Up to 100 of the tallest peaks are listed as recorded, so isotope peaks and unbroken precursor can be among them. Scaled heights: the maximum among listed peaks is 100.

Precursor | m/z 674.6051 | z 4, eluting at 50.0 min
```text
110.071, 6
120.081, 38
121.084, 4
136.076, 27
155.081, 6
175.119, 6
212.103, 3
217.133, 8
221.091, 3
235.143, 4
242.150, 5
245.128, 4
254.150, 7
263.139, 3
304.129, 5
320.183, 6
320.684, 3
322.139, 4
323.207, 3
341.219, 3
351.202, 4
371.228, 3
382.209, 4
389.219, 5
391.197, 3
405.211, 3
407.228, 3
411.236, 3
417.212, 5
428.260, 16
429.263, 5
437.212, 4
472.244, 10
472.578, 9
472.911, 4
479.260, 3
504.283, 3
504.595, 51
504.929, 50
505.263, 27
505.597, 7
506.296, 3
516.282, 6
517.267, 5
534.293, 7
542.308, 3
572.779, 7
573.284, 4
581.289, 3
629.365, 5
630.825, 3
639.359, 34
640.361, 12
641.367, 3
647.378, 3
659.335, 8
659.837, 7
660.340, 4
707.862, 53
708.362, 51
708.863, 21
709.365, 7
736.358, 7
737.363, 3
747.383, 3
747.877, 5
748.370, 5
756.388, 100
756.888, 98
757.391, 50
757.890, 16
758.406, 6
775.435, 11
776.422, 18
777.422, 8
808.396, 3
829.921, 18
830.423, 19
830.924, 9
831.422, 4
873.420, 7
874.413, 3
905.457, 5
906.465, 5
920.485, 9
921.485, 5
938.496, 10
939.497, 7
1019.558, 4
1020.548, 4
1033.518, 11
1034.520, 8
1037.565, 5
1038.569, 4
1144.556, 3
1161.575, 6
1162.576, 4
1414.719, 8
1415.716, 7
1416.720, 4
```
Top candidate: YGTIVIQYVFPPGVQGAEHPNPGVR
Confidence: very high, 99%
Lower-ranked matches: none found
Modified residues: none; Formula: C125H187N33O34; Mass error: -0.2 ppm; Explained intensity: 96%; Species: Homo sapiens; Residues whose order the peaks leave open: Y1-G2, I4-V5, G16-A17, P22-V24
Ion assignments: 175.119 -> y1; 428.260 -> y4; 542.308 -> y5; 639.359 -> y6; 320.183 -> y6^2+; 776.422 -> y7; 905.457 -> y8; 1033.518 -> y10; 517.267 -> y10^2+; 1161.575 -> y11; 581.289 -> y11^2+; 630.825 -> y12^2+; 659.335 -> y13^2+; 1414.719 -> y14; 707.862 -> y14^2+; 472.244 -> y14^3+; 756.388 -> y15^2+; 504.595 -> y15^3+; 829.921 -> y16^2+; 221.091 -> b2; 322.139 -> b3; 534.293 -> b5; 647.378 -> b6; 775.435 -> b7; 938.496 -> b8; 1037.565 -> b9; 411.236 -> y4-NH3; 263.139 -> y5-NH3^2+; 1144.556 -> y11-NH3; 572.779 -> y11-NH3^2+; 747.383 -> y15-H2O^2+; 747.877 -> y15-NH3^2+; 304.129 -> b3-H2O; 417.212 -> b4-H2O; 516.282 -> b5-H2O; 629.365 -> b6-H2O; 758.406 -> b7-NH3; 920.485 -> b8-H2O; 1019.558 -> b9-H2O; 1020.548 -> b9-NH3; 506.296 -> a5; 155.081 -> internal PG; 212.103 -> internal PN; 217.133 -> internal FP-CO; 242.150 -> internal IQ; 245.128 -> internal FP; 254.150 -> internal PGV; 341.219 -> internal VIQ; 351.202 -> internal PPGV; 371.228 -> internal GTIV; 382.209 -> internal PGVQ; 391.197 -> internal QYV; 405.211 -> internal IQY; 479.260 -> internal PPGVQ; 504.283 -> internal VIQY; 110.071 -> imm(H); 120.081 -> imm(F); 136.076 -> imm(Y); 121.084 -> imm(F) 13C; 320.684 -> y6^2+ 13C; 429.263 -> y4 13C; 472.578 -> y14^3+ 13C; 472.911 -> y14^3+ 13C2; 504.929 -> y15^3+ 13C; 505.263 -> y15^3+ 13C2; 505.597 -> y15^3+ 13C3; 573.284 -> y11-NH3^2+ 13C; 640.361 -> y6 13C; 641.367 -> y6 13C2; 659.837 -> y13^2+ 13C; 660.340 -> y13^2+ 13C2; 708.362 -> y14^2+ 13C; 708.863 -> y14^2+ 13C2; 709.365 -> y14^2+ 13C3; 756.888 -> y15^2+ 13C; 757.391 -> y15^2+ 13C2; 757.890 -> y15^2+ 13C3; 777.422 -> y7 13C; 830.423 -> y16^2+ 13C; 830.924 -> y16^2+ 13C2; 831.422 -> y16^2+ 13C3; 906.465 -> y8 13C; 921.485 -> b8-H2O 13C; 939.497 -> b8 13C; 1034.520 -> y10 13C; 1038.569 -> b9 13C; 1162.576 -> y11 13C; 1415.716 -> y14 13C; 1416.720 -> y14 13C2

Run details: Species: Homo sapiens. Enzymatic digestion was performed using trypsin. Fragmentation method: HCD.